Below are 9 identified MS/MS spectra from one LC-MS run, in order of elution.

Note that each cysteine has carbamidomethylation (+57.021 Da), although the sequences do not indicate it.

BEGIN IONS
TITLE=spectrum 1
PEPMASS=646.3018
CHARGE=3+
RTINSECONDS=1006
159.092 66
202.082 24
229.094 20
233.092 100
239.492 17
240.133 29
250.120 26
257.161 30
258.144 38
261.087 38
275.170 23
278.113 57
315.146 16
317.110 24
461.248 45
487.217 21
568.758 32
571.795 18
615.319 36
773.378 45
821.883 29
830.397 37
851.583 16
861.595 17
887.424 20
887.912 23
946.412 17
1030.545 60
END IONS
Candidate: YNNSNDAQGGNKNVWQK
Confidence in the match: 90%
Formula: C81H121N27O29; Precursor mass error: +0.6 ppm; Bond coverage: 7 of 16
Labelled peaks:
| m/z | ion |
|---|---|
| 159.092 | immonium W |
| 202.082 | int NS |
| 229.094 | int NN |
| 250.120 | a2 |
| 257.161 | y2-H2O |
| 258.144 | y2-NH3 |
| 261.087 | b2-NH3 |
| 275.170 | y2 |
| 278.113 | b2 |
| 315.146 | int WQ |
| 317.110 | int SND |
| 461.248 | y3 |
| 615.319 | y11 2+ |
| 773.378 | y14 2+ |
| 821.883 | y15-NH3 2+ |
| 830.397 | y15 2+ |
| 887.424 | y16 2+ |
| 1030.545 | y9 |

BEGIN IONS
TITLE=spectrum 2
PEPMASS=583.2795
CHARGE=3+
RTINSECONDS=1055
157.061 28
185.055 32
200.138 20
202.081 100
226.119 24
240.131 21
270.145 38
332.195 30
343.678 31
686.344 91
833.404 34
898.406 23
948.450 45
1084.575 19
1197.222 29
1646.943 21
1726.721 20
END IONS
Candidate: SNIENNKDFPEQGQK
Confidence in the match: 90%
Formula: C73H114N22O28; Precursor mass error: -0.4 ppm; Bond coverage: 5 of 14
Labelled peaks:
| m/z | ion |
|---|---|
| 185.055 | b2-NH3 |
| 202.081 | b2 |
| 332.195 | y3 |
| 343.678 | y6 2+ |
| 686.344 | y6 |
| 833.404 | y7 |
| 898.406 | b8-NH3 |
| 948.450 | y8 |

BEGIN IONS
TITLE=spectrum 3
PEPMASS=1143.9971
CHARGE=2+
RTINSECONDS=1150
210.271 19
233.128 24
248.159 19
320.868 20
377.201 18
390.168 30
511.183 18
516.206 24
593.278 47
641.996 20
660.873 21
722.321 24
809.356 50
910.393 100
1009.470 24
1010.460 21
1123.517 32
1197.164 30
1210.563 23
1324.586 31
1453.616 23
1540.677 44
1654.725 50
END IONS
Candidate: VSGPYENSENSNVTSESEETK
Confidence in the match: 99%
Formula: C92H143N25O43; Precursor mass error: +1.1 ppm; Bond coverage: 13 of 20
Labelled peaks:
| m/z | ion |
|---|---|
| 248.159 | y2 |
| 377.201 | y3 |
| 390.168 | int PYE |
| 593.278 | y5 |
| 722.321 | y6 |
| 809.356 | y7 |
| 910.393 | y8 |
| 1009.470 | y9 |
| 1123.517 | y10 |
| 1210.563 | y11 |
| 1324.586 | y12 |
| 1453.616 | y13 |
| 1540.677 | y14 |
| 1654.725 | y15 |

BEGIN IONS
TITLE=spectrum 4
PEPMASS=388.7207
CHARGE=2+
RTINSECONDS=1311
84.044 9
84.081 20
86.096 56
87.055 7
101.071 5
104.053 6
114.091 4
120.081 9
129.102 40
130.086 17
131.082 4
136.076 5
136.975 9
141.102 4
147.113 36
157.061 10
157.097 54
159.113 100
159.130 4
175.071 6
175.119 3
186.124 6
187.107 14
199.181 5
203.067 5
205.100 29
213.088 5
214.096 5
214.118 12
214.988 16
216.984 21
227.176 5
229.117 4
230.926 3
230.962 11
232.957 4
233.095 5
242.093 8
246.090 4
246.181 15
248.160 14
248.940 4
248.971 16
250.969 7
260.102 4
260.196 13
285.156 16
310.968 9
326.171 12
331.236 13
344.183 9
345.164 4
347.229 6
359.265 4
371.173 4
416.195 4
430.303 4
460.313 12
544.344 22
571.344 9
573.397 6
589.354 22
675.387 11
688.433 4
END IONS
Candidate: TMNVAIK
Confidence in the match: 99%
Formula: C33H61N9O10S; Precursor mass error: +0.8 ppm; Bond coverage: 6 of 6
Labelled peaks:
| m/z | ion |
|---|---|
| 84.081 | immonium K-NH3 |
| 86.096 | immonium L/I |
| 87.055 | immonium N |
| 104.053 | immonium M |
| 129.102 | y1-H2O |
| 130.086 | y1-NH3 |
| 147.113 | y1 |
| 205.100 | a2 |
| 233.095 | b2 |
| 260.196 | y2 |
| 285.156 | int NVA |
| 331.236 | y3 |
| 416.195 | int MNVA |
| 430.303 | y4 |
| 544.344 | y5 |
| 675.387 | y6 |

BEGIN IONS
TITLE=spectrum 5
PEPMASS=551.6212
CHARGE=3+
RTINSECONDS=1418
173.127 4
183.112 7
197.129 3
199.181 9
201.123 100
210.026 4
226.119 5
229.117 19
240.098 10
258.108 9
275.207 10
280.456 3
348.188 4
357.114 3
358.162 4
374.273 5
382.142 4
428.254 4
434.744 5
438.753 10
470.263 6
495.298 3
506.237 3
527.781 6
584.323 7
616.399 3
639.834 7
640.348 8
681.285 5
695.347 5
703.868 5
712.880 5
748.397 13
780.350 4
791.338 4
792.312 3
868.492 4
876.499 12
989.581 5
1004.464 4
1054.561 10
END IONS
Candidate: DLEQIDAHDEIVKK
Confidence in the match: 99%
Formula: C71H117N19O26; Precursor mass error: +0.0 ppm; Bond coverage: 9 of 13
Labelled peaks:
| m/z | ion |
|---|---|
| 201.123 | a2 |
| 229.117 | b2 |
| 240.098 | int EQ-H2O |
| 258.108 | int EQ |
| 275.207 | y2 |
| 358.162 | b3 |
| 374.273 | y3 |
| 434.744 | y7 2+ |
| 470.263 | y8 2+ |
| 527.781 | y9 2+ |
| 584.323 | y10 2+ |
| 616.399 | y5 |
| 639.834 | y11-NH3 2+ |
| 703.868 | y12-H2O 2+ |
| 712.880 | y12 2+ |
| 868.492 | y7 |
| 1054.561 | y9 |

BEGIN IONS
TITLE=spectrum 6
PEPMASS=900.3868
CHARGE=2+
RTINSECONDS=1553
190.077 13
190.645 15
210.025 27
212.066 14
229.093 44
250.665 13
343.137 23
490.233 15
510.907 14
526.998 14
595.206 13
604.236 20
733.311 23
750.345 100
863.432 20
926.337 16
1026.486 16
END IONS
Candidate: NNNMGDQYLPYNNDK
Confidence in the match: 90%
Formula: C75H110N22O28S; Precursor mass error: +0.5 ppm; Bond coverage: 6 of 14
Labelled peaks:
| m/z | ion |
|---|---|
| 212.066 | b2-NH3 |
| 229.093 | b2 |
| 343.137 | b3 |
| 490.233 | y4 |
| 604.236 | int PYNND |
| 733.311 | y6-NH3 |
| 750.345 | y6 |
| 863.432 | y7 |
| 1026.486 | y8 |

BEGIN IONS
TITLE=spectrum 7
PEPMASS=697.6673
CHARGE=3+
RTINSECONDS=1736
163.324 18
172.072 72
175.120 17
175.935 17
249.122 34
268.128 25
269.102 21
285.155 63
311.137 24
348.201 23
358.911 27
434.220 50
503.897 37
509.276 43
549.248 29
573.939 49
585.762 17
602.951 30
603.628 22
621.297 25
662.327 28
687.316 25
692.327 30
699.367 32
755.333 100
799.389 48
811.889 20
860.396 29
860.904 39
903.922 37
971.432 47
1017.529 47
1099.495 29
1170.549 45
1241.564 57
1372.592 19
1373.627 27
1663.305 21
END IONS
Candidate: NGLSPIHMAAQGDHLDCVR
Confidence in the match: 99%
Formula: C86H139N29O28S2; Precursor mass error: +0.7 ppm; Bond coverage: 15 of 18
Labelled peaks:
| m/z | ion |
|---|---|
| 172.072 | b2 |
| 175.120 | y1 |
| 268.128 | b3-NH3 |
| 285.155 | b3 |
| 348.201 | int PIH |
| 434.220 | y3 |
| 549.248 | y4 |
| 585.762 | y10 2+ |
| 602.951 | y16 3+ |
| 621.297 | y11 2+ |
| 662.327 | y5 |
| 755.333 | y13 2+ |
| 799.389 | y6 |
| 811.889 | y14 2+ |
| 860.396 | y15 2+ |
| 860.904 | y15 2+ isotope |
| 903.922 | y16 2+ |
| 971.432 | y8 |
| 1099.495 | y9 |
| 1170.549 | y10 |
| 1241.564 | y11 |
| 1372.592 | y12 |

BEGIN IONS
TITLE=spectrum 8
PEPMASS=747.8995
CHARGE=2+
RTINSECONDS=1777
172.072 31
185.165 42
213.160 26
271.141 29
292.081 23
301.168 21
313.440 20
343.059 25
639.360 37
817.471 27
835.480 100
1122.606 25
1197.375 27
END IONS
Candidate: VLCMGVPVGHANLK
Confidence in the match: 90%
Formula: C65H111N19O17S2; Precursor mass error: -0.2 ppm; Bond coverage: 4 of 13
Labelled peaks:
| m/z | ion |
|---|---|
| 185.165 | a2 |
| 213.160 | b2 |
| 292.081 | int CM |
| 639.360 | y6 |
| 835.480 | y8 |
| 1122.606 | y11 |

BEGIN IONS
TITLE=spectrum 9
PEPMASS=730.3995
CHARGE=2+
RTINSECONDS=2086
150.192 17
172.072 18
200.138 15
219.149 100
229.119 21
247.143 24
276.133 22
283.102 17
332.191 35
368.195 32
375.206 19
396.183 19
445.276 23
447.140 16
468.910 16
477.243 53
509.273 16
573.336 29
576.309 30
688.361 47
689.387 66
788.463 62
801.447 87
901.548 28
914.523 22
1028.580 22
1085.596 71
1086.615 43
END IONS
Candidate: VFQGNILDQINAK
Confidence in the match: 99%
Formula: C65H106N18O20; Precursor mass error: +0.9 ppm; Bond coverage: 9 of 12
Labelled peaks:
| m/z | ion |
|---|---|
| 172.072 | int GN |
| 200.138 | y2-H2O |
| 219.149 | a2 |
| 229.119 | int LD |
| 247.143 | b2 |
| 276.133 | int FQ |
| 332.191 | y3 |
| 375.206 | b3 |
| 445.276 | y4 |
| 573.336 | y5 |
| 688.361 | y6 |
| 801.447 | y7 |
| 914.523 | y8 |
| 1028.580 | y9 |
| 1085.596 | y10 |
Likely interfering peptide: SDIDEIVLVGGSTR, 2+, precursor 730.88. Ions: y5 477.243, y6 576.309, y8 788.463, y9 901.548

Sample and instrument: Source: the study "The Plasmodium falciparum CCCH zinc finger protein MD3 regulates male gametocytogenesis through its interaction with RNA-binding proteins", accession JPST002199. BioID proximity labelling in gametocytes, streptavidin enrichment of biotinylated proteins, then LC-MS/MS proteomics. Sample details: organism: Plasmodium falciparum. Cleaved with trypsin. Spectra were acquired by HCD fragmentation.